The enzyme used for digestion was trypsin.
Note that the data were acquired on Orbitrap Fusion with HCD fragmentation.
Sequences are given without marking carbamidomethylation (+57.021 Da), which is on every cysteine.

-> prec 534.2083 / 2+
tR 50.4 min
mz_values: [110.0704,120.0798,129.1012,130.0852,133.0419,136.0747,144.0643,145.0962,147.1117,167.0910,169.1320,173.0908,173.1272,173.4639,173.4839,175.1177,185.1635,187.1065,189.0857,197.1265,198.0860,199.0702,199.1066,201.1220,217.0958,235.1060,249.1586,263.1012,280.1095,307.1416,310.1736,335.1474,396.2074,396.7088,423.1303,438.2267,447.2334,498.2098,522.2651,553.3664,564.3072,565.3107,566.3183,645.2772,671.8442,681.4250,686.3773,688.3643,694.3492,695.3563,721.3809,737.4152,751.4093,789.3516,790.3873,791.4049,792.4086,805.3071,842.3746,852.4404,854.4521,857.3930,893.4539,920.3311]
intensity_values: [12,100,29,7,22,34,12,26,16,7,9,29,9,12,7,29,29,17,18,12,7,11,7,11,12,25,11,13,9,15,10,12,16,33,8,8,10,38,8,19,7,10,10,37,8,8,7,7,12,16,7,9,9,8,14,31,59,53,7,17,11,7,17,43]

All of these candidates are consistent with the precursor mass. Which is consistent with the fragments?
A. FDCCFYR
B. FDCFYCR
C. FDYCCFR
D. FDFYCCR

The answer is B.

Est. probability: 0.99
Labelled peaks:
imm. F: 120.0798
imm. C(cam): 133.0419
imm. Y: 136.0747
y1: 175.1177
a2: 235.1060
b2: 263.1012
y2: 335.1474
b3: 423.1303
y3: 498.2098
y4: 645.2772
y5: 805.3071
y6: 920.3311